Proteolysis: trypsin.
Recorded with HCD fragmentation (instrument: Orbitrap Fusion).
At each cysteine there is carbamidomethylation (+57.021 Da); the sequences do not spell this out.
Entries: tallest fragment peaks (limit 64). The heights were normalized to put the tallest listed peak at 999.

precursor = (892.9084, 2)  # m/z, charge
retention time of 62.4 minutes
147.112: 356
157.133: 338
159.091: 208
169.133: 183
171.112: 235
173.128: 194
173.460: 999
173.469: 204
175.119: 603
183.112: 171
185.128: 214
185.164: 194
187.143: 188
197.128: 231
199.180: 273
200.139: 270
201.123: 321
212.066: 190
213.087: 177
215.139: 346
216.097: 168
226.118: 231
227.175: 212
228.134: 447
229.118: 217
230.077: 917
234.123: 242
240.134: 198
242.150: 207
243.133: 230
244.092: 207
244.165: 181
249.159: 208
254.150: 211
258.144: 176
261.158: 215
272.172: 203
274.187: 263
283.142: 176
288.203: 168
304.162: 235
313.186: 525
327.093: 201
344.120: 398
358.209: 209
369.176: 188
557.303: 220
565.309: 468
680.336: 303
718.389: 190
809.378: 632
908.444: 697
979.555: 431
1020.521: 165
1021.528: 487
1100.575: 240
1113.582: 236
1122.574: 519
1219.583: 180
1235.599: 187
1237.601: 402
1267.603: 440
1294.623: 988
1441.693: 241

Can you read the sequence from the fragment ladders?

The neutral mass calculated from the precursor m/z 892.9084 and charge 2+ is 1783.802 Da.

Reading the y ions from the C-terminus, with water plus a proton (19.018) as the start:
y1 175.119: +156.101 = R
y2 288.203: +113.084 = L/I
y4 565.309: +277.106 = perhaps N + Y (order unknown)
y5 680.336: +115.027 = D
y6 809.378: +129.042 = E
y7 908.444: +99.066 = V
y8 1021.528: +113.084 = L/I
y9 1122.574: +101.046 = T
y10 1237.601: +115.027 = D
y11 1294.623: +57.022 = G
y12 1441.693: +147.070 = F
Final y -> MH+: 343.12 = an unresolved gap

b ions read from the N-terminal end; the starting point is a proton (1.007):
b2 230.077: +229.070 = perhaps D + N (order unknown)
b3 344.120: +114.043 = N

Partial sequence: <gap 229.070>NFGDTLVED<gap 277.106>LR. Mass does not tell L from I, so L stands for either.

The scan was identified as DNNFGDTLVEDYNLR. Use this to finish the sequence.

229.070 = DN (calculated 229.070)
277.106 = YN (calculated 277.106)
Its calculated mass is 1783.801 Da, and the precursor gives 1783.802.

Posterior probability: 99%
Fragment ions: 175.119: y(1) | 212.066: b(2)-H2O | 230.077: b(2) | 288.203: y(2) | 327.093: b(3)-NH3 | 344.120: b(3) | 565.309: y(4) | 680.336: y(5) | 809.378: y(6) | 908.444: y(7) | 1021.528: y(8) | 1122.574: y(9) | 1219.583: y(10)-H2O | 1237.601: y(10) | 1294.623: y(11) | 1441.693: y(12)